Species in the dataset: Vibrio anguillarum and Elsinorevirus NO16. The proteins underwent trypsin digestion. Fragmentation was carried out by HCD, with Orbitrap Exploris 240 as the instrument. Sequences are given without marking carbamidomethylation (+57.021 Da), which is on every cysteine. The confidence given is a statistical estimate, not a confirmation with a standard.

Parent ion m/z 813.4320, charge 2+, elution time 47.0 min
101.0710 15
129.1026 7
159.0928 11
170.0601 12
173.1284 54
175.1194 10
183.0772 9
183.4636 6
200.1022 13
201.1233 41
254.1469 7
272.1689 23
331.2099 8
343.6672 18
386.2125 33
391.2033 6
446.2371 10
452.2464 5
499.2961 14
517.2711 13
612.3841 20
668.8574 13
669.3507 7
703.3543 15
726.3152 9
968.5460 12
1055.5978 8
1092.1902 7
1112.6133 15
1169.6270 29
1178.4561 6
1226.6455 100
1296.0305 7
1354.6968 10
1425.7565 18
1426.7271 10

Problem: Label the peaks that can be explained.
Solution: 175.1194 y1 +R | 272.1689 y2 +P | 386.2125 y3 +N | 499.2961 y4 +I | 612.3841 y5 +L | 968.5460 y8 +ENL | 1055.5978 y9 +S | 1112.6133 y10 +G | 1169.6270 y11 +G | 1226.6455 y12 +G | 1425.7565 y14 +AQ | 201.1233 b2 +TV | 1354.6968 b14 | 668.8574 y13-H2O++ | 669.3507 y13-NH3++ | 254.1469 b3-H2O | 173.1284 a2 | 200.1022 internal AQ | 101.0710 Q immonium

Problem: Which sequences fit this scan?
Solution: TVAQGGGSENLLINPR (0.99)

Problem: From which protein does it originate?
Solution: Uncharacterized protein (EAY07_15825, A0AAW4ALV7, Vibrio anguillarum), residues 17 to 32 (not unique: other genes encoding it, 2).